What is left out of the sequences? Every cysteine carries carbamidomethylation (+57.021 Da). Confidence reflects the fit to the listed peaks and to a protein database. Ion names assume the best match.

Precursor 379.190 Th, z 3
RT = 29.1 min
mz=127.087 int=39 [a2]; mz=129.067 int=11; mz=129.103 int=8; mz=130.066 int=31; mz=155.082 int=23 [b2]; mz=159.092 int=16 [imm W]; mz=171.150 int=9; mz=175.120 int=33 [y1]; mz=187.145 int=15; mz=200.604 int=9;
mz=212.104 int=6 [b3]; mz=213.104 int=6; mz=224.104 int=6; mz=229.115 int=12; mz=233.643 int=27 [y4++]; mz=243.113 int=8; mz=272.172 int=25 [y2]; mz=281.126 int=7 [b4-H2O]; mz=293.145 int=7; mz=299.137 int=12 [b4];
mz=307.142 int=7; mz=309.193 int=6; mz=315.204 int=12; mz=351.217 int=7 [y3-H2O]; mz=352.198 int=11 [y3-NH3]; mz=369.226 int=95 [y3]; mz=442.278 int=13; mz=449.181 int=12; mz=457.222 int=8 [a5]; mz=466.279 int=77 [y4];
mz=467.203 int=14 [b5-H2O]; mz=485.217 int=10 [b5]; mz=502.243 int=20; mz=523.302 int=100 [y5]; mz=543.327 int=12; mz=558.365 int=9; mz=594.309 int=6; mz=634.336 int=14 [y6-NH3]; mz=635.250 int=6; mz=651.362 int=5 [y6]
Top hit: GPGSWQGPPPR, 0.90
PTMs: none
Molecular formula: C51H74N16O14
Calculated mass: 1134.5570 Da
Intensity explained: 70%
Stretches of unproven order: G1-P2

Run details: The specimen is from Homo sapiens. Proteolytic enzyme: trypsin. For these spectra the fragmentation method was HCD.